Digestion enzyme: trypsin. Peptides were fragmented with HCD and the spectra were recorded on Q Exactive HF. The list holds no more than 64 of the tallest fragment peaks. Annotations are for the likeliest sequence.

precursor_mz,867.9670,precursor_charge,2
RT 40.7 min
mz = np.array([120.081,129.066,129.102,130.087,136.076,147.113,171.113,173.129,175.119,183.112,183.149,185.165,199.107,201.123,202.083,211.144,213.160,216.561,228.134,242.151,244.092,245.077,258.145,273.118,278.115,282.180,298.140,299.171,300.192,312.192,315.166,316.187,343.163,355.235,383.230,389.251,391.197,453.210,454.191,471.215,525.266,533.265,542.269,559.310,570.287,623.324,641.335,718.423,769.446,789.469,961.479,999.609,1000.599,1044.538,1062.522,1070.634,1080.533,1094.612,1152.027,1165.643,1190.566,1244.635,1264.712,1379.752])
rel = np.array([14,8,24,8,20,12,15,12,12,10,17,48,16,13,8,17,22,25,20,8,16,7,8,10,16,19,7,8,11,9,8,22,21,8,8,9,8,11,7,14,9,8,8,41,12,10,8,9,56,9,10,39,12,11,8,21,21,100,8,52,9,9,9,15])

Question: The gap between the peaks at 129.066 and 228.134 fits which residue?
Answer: The separation is 99.068, consistent with valine (V) at residue mass 99.068.

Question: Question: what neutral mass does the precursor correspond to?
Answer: (m/z − 1.00728) × 2 = 1733.919 Da.

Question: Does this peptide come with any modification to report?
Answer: No modifications to list.

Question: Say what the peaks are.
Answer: 1094.612 y10; 769.446 y7; 1165.643 y11; 559.310 y5; 129.102 y1-H2O; 343.163 int VQD; 228.134 b3; 1379.752 y13; 471.215 b5; 147.113 y1; 570.287 b6; 453.210 b5-H2O; 623.324 b7-H2O; 1264.712 y12; 641.335 b7; 130.087 y1-NH3; 129.066 b2; 454.191 b5-NH3; 298.140 int APE

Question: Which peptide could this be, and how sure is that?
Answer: AGVQDVAPEVPLPDTVK [high]

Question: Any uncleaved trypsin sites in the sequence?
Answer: It has none.